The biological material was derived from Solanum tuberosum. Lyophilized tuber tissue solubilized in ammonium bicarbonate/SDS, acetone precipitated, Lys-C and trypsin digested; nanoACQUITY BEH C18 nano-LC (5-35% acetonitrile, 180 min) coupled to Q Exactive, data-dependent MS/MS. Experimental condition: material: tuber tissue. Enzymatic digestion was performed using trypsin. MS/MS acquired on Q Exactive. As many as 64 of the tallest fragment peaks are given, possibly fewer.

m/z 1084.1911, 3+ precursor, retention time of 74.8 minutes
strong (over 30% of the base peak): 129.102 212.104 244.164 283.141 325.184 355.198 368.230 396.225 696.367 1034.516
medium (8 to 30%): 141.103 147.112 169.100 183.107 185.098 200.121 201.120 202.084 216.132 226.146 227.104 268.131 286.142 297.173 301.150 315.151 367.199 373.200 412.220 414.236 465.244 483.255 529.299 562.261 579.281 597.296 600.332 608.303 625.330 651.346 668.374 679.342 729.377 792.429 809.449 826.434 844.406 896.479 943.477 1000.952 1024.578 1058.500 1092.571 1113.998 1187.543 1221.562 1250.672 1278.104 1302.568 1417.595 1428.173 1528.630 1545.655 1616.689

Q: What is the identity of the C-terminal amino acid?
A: Lysine (K).

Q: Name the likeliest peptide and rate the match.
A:
- APNLSNVISKPEPSTVAQDDEDVDEAGVEPK (prob. 99%)

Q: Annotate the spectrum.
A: 129.10 y1-H2O, 141.10 a2, 147.11 y1, 169.10 b2, 202.08 int. SN, 212.10 int. PN, 227.10 int. PE, 244.16 y2, 268.13 int. PST-H2O, 283.14 b3, 286.14 int. PST, 301.15 int. SNV, 325.18 int. PNL, 355.20 y3-H2O, 368.23 a4, 396.23 b4, 412.22 int. PNLS, 414.24 int. LSNV, 465.24 b5-H2O, 483.26 b5, 529.30 y5, 597.30 b6, 600.33 y6, 625.33 int. PNLSNV, 668.37 a7, 679.34 b7-NH3, 696.37 b7, 729.38 y7, 792.43 b8-NH3, 809.45 b8, 844.41 y8, 896.48 b9, 943.48 y9, 1000.95 y19^2, 1024.58 b10, 1058.50 y10, 1114.00 y21^2, 1187.54 y11, 1221.56 y23^2, 1250.67 b12, 1278.10 y24^2, 1302.57 y12, 1417.60 y13, 1428.17 y27^2, 1528.63 y14-NH3, 1545.66 y14, 1616.69 y15

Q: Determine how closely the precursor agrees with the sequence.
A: The theoretical m/z is 1084.1914, which gives an error of -0.3 ppm.